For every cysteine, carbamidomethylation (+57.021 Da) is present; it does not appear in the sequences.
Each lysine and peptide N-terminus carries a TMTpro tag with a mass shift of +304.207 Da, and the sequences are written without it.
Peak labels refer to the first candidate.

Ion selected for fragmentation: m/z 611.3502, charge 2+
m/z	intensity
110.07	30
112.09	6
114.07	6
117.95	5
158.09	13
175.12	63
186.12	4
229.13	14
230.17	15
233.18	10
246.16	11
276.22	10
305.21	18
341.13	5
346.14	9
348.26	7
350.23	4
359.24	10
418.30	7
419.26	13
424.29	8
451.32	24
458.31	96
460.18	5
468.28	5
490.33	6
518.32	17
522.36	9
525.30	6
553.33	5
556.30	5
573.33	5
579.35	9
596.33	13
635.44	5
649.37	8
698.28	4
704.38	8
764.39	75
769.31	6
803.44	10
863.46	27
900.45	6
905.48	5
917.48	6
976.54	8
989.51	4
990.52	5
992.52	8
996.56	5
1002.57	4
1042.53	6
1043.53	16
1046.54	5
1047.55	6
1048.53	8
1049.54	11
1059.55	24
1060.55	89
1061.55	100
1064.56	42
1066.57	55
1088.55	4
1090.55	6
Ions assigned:
ion	m/z
y1	175.12
y2	246.16
y3	359.24
y4	458.31
y5	573.33
y6	704.38
y7	803.44
b1	419.26
b2	518.32
b3	649.37
b4	764.39
b5	863.46
b6	976.54
y1-NH3	158.09
y2-NH3	229.13
y5-NH3	556.30
a2	490.33
VMD internal	346.14
imm. R-NH3	112.09
whole tag	305.21
Likeliest peptide: NVMDVIAR (99%)
Modified residues: only the fixed ones | Chemical formula: C46[13C]7H93N13[15N]2O15S | Monoisotopic mass: 1220.6872 Da | Error: -1.1 ppm | Explained intensity: 41% | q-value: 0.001 | Protein match: Probable ATP-dependent RNA helicase DDX5 (DDX5, P17844) | Location: 104-111 | Specificity: one end was not made by the enzyme | Residues the ladder does not order: none

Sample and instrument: organism=Homo sapiens. Recorded for this sample: material: cells. The protease here was trypsin. Fragmented using HCD.